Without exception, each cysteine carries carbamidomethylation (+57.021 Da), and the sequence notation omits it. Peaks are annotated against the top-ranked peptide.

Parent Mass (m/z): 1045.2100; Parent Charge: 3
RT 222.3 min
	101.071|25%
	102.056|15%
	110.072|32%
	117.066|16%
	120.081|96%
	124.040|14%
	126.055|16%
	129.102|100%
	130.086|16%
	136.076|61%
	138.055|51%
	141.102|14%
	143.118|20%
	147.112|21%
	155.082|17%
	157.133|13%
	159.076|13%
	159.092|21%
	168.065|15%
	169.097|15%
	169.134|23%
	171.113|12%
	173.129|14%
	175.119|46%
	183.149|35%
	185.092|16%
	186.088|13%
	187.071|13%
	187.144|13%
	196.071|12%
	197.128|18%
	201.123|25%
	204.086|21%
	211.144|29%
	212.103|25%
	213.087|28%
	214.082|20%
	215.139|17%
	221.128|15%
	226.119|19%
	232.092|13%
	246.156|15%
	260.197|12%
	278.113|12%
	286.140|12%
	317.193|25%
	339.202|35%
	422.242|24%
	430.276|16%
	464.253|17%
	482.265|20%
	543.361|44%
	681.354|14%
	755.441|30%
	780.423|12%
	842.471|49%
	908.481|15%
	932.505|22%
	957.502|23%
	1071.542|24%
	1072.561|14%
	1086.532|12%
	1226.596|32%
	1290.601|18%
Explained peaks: 175.12 -> y1; 246.16 -> y2; 317.19 -> y3; 430.28 -> y4; 543.36 -> y5; 755.44 -> y7; 842.47 -> y8; 957.50 -> y9; 1086.53 -> y10; 482.27 -> b4-NH3; 681.35 -> b6-NH3; 780.42 -> b7-NH3; 908.48 -> b8-NH3; 1071.54 -> b9-NH3; 101.07 -> a1; 339.20 -> PLQ internal; 102.06 -> immonium E; 120.08 -> immonium F; 136.08 -> immonium Y
Proposed peptide: QLKEAQVQYPLQTFAIGMEDSPDLLAAR isolated at M+1
Confidence: probable
Formula: C139H222N36O44S; Monoisotopic mass: 3131.5961 Da; Matched intensity: 38%; Species: Homo sapiens; Measured neutral mass: 3132.608 Da (M+1 peak); Order taken from the database: Q1-M18, P22-D23

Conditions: Sampled organism(s): Homo sapiens. Protease used: trypsin. Fragmentation method: HCD.